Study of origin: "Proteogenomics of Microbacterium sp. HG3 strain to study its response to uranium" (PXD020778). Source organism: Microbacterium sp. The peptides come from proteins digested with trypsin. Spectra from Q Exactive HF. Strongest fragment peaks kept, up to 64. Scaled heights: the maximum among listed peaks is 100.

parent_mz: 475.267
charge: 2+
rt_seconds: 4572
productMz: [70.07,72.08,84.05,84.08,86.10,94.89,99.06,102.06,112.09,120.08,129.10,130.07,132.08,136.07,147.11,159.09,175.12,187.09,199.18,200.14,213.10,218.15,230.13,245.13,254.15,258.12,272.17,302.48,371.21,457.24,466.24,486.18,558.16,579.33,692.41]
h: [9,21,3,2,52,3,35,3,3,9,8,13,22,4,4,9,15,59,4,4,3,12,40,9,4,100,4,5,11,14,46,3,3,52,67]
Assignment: AWLIGFSR 99%
Monoisotopic mass: 948.5181 Da | Backbone bonds with an ion: 4 of 7 | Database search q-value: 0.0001 | Residues the ladder does not order: A1-W2, G5-S7
Annotated peaks:
86.10: Imm-L/I
112.09: Imm-R-17
120.08: Imm-F
159.09: Imm-W
175.12: y1
230.13: a2
245.13: y2-17
258.12: b2
371.21: b3
466.24: y4
579.33: y5
692.41: y6